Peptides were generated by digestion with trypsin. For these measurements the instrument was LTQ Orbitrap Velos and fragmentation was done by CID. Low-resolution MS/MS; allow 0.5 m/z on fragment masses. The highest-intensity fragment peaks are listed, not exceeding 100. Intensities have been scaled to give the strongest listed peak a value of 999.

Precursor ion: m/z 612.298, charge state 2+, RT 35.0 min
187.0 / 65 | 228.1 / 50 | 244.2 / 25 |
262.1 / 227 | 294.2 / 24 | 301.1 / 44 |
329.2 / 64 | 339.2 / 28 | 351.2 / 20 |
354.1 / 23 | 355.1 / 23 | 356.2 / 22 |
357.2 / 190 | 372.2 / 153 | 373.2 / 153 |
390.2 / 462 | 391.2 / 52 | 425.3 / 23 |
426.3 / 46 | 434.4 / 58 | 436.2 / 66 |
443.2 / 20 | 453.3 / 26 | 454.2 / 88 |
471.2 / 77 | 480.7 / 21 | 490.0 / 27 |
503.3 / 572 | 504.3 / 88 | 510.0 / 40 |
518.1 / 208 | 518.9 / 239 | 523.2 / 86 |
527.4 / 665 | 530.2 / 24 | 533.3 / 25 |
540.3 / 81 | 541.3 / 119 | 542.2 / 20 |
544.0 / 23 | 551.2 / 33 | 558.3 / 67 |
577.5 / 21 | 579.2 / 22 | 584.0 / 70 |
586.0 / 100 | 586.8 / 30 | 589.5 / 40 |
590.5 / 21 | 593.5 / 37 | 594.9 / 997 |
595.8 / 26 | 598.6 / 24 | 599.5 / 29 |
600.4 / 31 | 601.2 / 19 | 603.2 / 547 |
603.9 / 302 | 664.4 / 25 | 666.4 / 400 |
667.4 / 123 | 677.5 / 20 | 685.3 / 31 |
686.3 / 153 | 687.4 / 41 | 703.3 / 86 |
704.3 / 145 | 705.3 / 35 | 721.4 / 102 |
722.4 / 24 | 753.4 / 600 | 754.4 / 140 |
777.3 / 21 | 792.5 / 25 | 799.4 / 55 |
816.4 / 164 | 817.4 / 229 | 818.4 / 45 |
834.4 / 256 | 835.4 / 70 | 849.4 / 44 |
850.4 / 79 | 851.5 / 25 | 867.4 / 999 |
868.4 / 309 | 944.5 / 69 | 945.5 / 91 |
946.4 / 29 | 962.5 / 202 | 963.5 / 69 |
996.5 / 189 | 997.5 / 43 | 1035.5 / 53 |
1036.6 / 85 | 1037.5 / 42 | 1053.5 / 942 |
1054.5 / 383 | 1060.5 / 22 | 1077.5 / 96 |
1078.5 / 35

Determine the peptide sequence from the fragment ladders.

Precursor (2+) at m/z 612.298: neutral mass 1222.581 Da.

y ions read from the C-terminal end; the starting point is water plus a proton (19.018):
y2 262.1: +243.1 = perhaps D + K/Q, or E + N, or G + W, or R + S (order unknown)
y3 390.2: +128.1 = K/Q
y4 503.3: +113.1 = L/I
y5 666.4: +163.1 = Y
y6 753.4: +87.0 = S
y7 867.4: +114.0 = N
y8 996.5: +129.1 = E
y9 1053.5: +57.0 = G
The last y ion falls 170.1 short of MH+, which corresponds to perhaps A + V, or G + L/I (order unknown)

The b series is read from the N-terminus and starts from a proton (1.007):
b? 228.1: +227.1 = perhaps A + R, or K/Q + V, or L/I + N (order unknown)
b? 357.2: +129.1 = E
b? 471.2: +114.0 = N
b? 558.3: +87.1 = S
b? 721.4: +163.1 = Y
b? 834.4: +113.0 = L/I
b? 962.5: +128.1 = K/Q
b? 1077.5: +115.0 = D
Subtract the last b ion from the whole peptide (MH+, less water): 128.1 = K/Q

These steps get as far as {170.1}GENSYL(K/Q)D(K/Q), leaving the gaps open. I and L are not distinguished.

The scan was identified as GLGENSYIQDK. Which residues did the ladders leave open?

170.1 = GL (calculated 170.106)
Its calculated mass is 1222.583 Da, and the precursor gives 1222.581.

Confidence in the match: very high, 99%
Fragment ions:
- b(3), 228.1
- y(2)-H2O, 244.2
- y(2), 262.1
- a(4), 329.2
- b(4)-H2O, 339.2
- b(4), 357.2
- y(3)-H2O, 372.2
- y(3)-NH3, 373.2
- y(3), 390.2
- y(3) 13C, 391.2
- a(5), 443.2
- b(5)-H2O, 453.3
- b(5)-NH3, 454.2
- b(5), 471.2
- y(4), 503.3
- y(4) 13C, 504.3
- y(9) 2+, 527.4
- b(6)-H2O, 540.3
- b(6)-NH3, 541.3
- b(6)-NH3 13C, 542.2
- b(6), 558.3
- precursor-H2O 2+, 603.2
- y(5), 666.4
- y(5) 13C, 667.4
- b(7)-H2O, 703.3
- b(7)-NH3, 704.3
- b(7)-NH3 13C, 705.3
- b(7), 721.4
- b(7) 13C, 722.4
- y(6), 753.4
- y(6) 13C, 754.4
- b(8)-H2O, 816.4
- b(8)-NH3, 817.4
- b(8)-NH3 13C, 818.4
- b(8), 834.4
- b(8) 13C, 835.4
- y(7)-H2O, 849.4
- y(7)-NH3, 850.4
- y(7)-NH3 13C, 851.5
- y(7), 867.4
- y(7) 13C, 868.4
- b(9)-H2O, 944.5
- b(9)-NH3, 945.5
- b(9)-NH3 13C, 946.4
- b(9), 962.5
- b(9) 13C, 963.5
- y(8), 996.5
- y(8) 13C, 997.5
- y(9)-H2O, 1035.5
- y(9)-NH3, 1036.6
- y(9)-NH3 13C, 1037.5
- y(9), 1053.5
- y(9) 13C, 1054.5
- b(10)-NH3, 1060.5
- b(10), 1077.5
- b(10) 13C, 1078.5